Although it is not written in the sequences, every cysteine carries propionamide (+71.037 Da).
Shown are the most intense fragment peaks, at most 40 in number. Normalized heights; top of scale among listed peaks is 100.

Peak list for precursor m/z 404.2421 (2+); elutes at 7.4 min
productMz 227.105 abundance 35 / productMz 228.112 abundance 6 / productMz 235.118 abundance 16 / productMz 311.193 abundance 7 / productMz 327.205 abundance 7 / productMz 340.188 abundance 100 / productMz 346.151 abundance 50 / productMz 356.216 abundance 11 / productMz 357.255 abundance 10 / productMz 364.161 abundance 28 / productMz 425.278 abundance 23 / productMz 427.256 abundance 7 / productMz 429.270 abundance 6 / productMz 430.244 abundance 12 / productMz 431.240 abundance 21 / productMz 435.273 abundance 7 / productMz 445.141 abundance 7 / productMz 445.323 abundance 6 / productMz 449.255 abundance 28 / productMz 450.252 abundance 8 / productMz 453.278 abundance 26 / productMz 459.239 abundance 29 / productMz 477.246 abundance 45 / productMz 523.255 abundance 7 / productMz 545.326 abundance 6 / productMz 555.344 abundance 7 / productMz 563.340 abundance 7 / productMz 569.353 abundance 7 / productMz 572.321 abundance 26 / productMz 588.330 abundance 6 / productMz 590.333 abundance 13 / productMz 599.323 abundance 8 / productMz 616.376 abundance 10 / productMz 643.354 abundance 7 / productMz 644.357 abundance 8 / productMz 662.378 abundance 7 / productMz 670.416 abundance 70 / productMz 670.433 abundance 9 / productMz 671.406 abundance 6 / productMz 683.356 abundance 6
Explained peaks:
670.416,y6
235.118,b2 +HP
364.161,b3 +E
477.246,b4 +L
590.333,b5 +L
555.344,y5-H2O
346.151,b3-H2O
459.239,b4-H2O
572.321,b5-H2O
643.354,b6-H2O
340.188,internal-PEL
356.216,internal-ELL
427.256,internal-ELLA
Best candidate: HPELLAK (highly likely)
PTMs: none | Elemental formula: C37H62N10O10 | Calculated mass: 806.4650 Da | Precursor error: +5.7 ppm | Intensity explained: 58% | Cleavages seen: 5 of 6 | Specificity: one end was not made by the enzyme | Order not fixed by the main ion series: A6-K7

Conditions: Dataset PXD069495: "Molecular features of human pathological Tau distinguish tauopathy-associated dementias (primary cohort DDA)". The sample material stems from Homo sapiens. Recorded for this sample: material: cerebral cortex; clinical group: Alzheimer disease; extract: sarkosyl-insoluble fraction. The digest was prepared with trypsin. The mass spectrometer used for acquisition was timsTOF Pro.